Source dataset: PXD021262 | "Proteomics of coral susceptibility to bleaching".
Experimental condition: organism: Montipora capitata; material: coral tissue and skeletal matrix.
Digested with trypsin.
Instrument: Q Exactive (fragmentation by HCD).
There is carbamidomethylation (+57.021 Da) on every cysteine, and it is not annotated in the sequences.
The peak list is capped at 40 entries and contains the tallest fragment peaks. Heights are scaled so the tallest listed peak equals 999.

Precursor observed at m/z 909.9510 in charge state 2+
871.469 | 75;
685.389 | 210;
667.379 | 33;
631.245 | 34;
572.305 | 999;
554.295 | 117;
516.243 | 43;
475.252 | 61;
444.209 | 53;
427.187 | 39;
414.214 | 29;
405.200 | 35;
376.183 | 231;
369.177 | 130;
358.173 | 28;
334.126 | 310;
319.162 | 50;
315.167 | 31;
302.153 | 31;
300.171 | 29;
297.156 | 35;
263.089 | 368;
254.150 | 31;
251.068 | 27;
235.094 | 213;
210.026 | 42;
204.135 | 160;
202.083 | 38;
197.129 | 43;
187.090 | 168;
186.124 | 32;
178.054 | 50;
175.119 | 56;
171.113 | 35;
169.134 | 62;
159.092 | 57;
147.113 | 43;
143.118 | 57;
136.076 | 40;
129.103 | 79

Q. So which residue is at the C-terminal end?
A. Lysine (K).

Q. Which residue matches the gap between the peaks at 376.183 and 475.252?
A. They sit 99.069 apart, and that matches valine (V) (residue mass 99.068).

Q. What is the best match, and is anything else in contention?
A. MMAVNSSNLWLPVGDGK, very strong, 99%

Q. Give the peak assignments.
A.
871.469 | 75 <y8>;
685.389 | 210 <y7>;
667.379 | 33 <y7-H2O>;
631.245 | 34 <?>;
572.305 | 999 <y6>;
554.295 | 117 <y6-H2O>;
516.243 | 43 <?>;
475.252 | 61 <y5>;
444.209 | 53 <?>;
427.187 | 39 <?>;
414.214 | 29 <internal NLW>;
405.200 | 35 <?>;
376.183 | 231 <y4>;
369.177 | 130 <internal PVGD>;
358.173 | 28 <y4-H2O>;
334.126 | 310 <b3>;
319.162 | 50 <y3>;
315.167 | 31 <internal SNL>;
302.153 | 31 <internal MAV>;
300.171 | 29 <internal LW>;
297.156 | 35 <internal SNL-H2O>;
263.089 | 368 <b2>;
254.150 | 31 <internal PVG>;
251.068 | 27 <?>;
235.094 | 213 <a2>;
210.026 | 42 <?>;
204.135 | 160 <y2>;
202.083 | 38 <internal NS>;
197.129 | 43 <internal PV>;
187.090 | 168 <?>;
186.124 | 32 <y2-H2O>;
178.054 | 50 <?>;
175.119 | 56 <?>;
171.113 | 35 <internal AV>;
169.134 | 62 <internal PV-CO>;
159.092 | 57 <immonium W>;
147.113 | 43 <y1>;
143.118 | 57 <internal AV-CO>;
136.076 | 40 <?>;
129.103 | 79 <y1-H2O>